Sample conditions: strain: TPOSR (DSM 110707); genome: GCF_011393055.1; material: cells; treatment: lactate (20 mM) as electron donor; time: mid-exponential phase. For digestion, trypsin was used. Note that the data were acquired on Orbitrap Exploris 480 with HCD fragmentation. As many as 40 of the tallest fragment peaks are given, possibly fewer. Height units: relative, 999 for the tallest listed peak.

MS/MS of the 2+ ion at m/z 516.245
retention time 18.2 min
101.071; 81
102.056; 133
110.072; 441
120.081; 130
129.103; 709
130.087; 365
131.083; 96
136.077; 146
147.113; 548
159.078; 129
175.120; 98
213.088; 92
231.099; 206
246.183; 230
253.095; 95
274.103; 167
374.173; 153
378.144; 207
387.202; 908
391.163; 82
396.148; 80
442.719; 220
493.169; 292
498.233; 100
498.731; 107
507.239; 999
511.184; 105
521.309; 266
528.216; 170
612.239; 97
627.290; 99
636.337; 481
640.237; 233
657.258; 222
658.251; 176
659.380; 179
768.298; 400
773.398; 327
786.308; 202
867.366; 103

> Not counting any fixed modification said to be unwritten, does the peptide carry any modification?
No modification to report.

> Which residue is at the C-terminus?
K (lysine).

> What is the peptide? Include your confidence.
EEHDFQVK - confident, 99%

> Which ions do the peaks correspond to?
101.071 [immonium Q]; 102.056 [a1]; 110.072 [immonium H]; 120.081 [immonium F]; 129.103 [y1-18]; 130.087 [y1-17]; 147.113 [y1]; 231.099 [a2]; 246.183 [y2]; 253.095 [int(HD)]; 378.144 [b3-18]; 387.202 [y6^2]; 391.163 [int(DFQ)]; 396.148 [b3]; 442.719 [y7-18^2]; 493.169 [b4-18]; 507.239 [parent-18^2]; 511.184 [b4]; 521.309 [y4]; 636.337 [y5]; 640.237 [b5-18]; 658.251 [b5]; 768.298 [b6-18]; 773.398 [y6]; 786.308 [b6]; 867.366 [b7-18]

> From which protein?
Translation initiation factor IF-3 (infC, A0A6N7IRX8, Desulfofundulus thermobenzoicus), residues 95 to 102 (not unique: other genes encoding it, 1).

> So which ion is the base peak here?
m/z 507.239 is due to parent-18^2, that is, the whole peptide after loss of water.